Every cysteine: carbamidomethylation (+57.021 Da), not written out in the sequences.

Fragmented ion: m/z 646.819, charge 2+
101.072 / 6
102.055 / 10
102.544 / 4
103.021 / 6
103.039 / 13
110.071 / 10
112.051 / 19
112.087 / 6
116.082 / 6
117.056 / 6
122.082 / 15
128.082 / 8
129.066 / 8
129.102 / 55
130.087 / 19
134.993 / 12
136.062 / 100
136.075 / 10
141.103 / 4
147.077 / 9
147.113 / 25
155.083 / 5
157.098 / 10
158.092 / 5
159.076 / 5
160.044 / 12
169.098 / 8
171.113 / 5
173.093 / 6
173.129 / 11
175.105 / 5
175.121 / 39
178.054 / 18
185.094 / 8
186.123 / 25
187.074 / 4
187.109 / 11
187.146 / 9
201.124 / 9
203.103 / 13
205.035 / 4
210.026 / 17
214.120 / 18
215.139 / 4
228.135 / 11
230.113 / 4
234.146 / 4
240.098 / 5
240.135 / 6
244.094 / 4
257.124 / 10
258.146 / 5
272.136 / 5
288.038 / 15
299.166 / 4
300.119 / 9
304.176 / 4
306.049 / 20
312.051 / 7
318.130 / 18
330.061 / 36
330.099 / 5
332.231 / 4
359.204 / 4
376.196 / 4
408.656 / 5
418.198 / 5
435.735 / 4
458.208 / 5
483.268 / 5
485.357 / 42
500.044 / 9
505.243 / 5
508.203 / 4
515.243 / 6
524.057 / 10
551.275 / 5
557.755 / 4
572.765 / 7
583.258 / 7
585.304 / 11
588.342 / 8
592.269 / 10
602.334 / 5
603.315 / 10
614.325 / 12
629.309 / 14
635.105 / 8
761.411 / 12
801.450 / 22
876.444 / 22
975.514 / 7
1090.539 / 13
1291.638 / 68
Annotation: y1 +K at 147.11 | y3 +GK at 332.23 | y7 at 761.41 | y8 +D at 876.44 | y9 +V at 975.51 | y10 +D at 1090.54 | b2 +TT at 203.10 | b3 +D at 318.13 | y1-H2O at 129.10 | y1-NH3 at 130.09 | b2-H2O at 185.09 | b3-H2O at 300.12
Candidates:
1. TTDVDLNSDGKK | 0.90
Mods: none | Calculated monoisotopic mass: 1291.6256 Da | Cleavages seen: 6 of 11 | From protein: Ubiquitin-binding protein CUE5 (CUE5, Q08412) | Location: 29-40 | Organism: Saccharomyces cerevisiae | Measured neutral mass: 1291.623 Da | Order not fixed by the main ion series: L6-D9, G10-K11

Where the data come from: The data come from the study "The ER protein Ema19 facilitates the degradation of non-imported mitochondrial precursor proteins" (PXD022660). The study covers Chlamydomonas reinhardtii and Saccharomyces cerevisiae. Sample conditions: material: cell lysate; medium: full medium with 2% glucose; extract: GFP-Trap co-immunoprecipitation, on-bead tryptic digest. Enzyme: trypsin. Spectra from Q Exactive HF. Fragment peaks have been charge-reduced to 1+ wherever their charge could be determined.